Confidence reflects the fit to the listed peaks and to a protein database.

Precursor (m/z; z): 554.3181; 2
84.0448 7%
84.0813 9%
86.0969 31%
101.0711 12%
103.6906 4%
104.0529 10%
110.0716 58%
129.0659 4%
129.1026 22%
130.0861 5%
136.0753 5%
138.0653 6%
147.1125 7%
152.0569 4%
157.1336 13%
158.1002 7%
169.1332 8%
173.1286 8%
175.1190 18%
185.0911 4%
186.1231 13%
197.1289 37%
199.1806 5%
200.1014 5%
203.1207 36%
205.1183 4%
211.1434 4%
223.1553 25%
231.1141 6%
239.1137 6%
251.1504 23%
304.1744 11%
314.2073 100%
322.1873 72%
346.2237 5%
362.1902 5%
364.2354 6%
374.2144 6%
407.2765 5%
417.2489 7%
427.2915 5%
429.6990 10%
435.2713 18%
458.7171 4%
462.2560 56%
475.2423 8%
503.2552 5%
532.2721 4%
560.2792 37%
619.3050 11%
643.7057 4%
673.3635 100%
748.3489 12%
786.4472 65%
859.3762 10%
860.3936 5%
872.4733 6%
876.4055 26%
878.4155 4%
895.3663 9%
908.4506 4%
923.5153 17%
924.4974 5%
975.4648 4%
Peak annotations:
  673.3635 y6
  322.1873 b3
  786.4472 y7
  110.0716 imm(H)
  462.2560 y8^2
  560.2792 y5
  86.0969 imm(L/I)
  223.1553 internal IH-28
  251.1504 internal IH
  435.2713 b4
  175.1190 y1
  157.1336 a2
  101.0711 imm(Q)
  304.1744 b3-18
  84.0448 imm(E-18)
  374.2144 y3
  364.2354 internal IHI
  200.1014 internal QA
  503.2552 y4
  407.2765 a4
Putative peptide: AIHIIGEQAR
Probability correct: 99%
Competing matches: none
Modified residues: none; Precursor mass error: +1.8 ppm; Bond coverage: 7 of 9; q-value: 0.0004; From protein: Sperm-associated antigen 16 protein (Spag16, Q8K450); Position in protein: 73-82; Organism: Mus musculus; Neutral mass: 1106.622 Da

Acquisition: Sample from Mus musculus. Recorded for this sample: material: testis; treatment: immunoprecipitation with anti-SPPL2c beads; extract: 0.5% DDM lysate, on-bead tryptic digest. Proteolysis was carried out with trypsin. Recorded on Q Exactive HF.